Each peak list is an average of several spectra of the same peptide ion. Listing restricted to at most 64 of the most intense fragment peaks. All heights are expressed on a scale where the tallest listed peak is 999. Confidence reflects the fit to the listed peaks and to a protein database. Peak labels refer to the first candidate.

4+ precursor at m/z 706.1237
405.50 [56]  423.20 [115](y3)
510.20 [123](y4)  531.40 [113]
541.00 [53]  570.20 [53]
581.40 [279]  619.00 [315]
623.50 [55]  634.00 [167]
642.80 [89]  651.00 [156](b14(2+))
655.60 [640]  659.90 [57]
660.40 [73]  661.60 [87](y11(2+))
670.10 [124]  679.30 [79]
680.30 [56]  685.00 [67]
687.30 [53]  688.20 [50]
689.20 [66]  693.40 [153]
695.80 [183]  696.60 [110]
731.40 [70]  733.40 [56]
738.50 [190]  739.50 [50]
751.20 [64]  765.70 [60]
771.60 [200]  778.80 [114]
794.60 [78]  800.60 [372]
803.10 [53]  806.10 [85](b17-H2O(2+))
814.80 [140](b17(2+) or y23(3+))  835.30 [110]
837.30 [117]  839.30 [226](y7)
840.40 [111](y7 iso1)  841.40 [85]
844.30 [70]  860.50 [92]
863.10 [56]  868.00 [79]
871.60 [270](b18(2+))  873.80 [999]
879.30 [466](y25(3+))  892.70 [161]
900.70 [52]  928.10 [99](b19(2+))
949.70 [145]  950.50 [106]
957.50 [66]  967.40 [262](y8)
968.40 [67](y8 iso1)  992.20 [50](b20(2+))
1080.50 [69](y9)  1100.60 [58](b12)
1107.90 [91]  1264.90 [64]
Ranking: {"NAPPAVAAAVTHEAISQLLQTDLSEFK": 0.99}
Modifications: none | Elemental formula: C125H201N33O41 | Calculated monoisotopic mass: 2820.4658 Da | Intensity explained: 27% | Protein match: Protein phosphatase 1F (Ppm1f, Q9WVR7) | Organism: Rattus norvegicus

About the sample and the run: Species sampled: Rattus norvegicus. Which fragmentation method? CID. Fragment masses are of low resolution, good to about 0.5 m/z.